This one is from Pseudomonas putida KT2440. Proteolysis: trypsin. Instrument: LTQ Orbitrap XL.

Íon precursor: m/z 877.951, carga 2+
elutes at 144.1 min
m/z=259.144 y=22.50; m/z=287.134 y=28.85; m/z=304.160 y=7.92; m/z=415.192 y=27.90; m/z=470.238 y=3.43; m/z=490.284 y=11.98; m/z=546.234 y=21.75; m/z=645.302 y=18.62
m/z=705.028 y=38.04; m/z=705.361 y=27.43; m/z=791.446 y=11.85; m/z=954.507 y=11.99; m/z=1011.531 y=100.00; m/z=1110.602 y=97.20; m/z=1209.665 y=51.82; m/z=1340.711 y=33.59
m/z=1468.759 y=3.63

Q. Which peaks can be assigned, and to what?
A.
m/z 259.144: a3
m/z 287.134: b3
m/z 415.192: b4
m/z 490.284: y4
m/z 546.234: b5
m/z 645.302: b6
m/z 791.446: y7
m/z 954.507: y8
m/z 1011.531: y9
m/z 1110.602: y10
m/z 1209.665: y11
m/z 1340.711: y12
m/z 1468.759: y13

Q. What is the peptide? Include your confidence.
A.
#1 TGQQMVVGYTTVETLK (prob. 0.99)

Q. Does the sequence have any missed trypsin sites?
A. No site was missed.

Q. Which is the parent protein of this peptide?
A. DUF2333 family protein (PP_0564, Q88QD0), residues 81 to 96.

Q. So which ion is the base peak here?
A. The identity of the m/z 1011.531 peak is y9: the last 9 residues (GYTTVETLK), charge 1+.

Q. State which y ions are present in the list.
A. y4, y7, y8, y9, y10, y11, y12 and y13.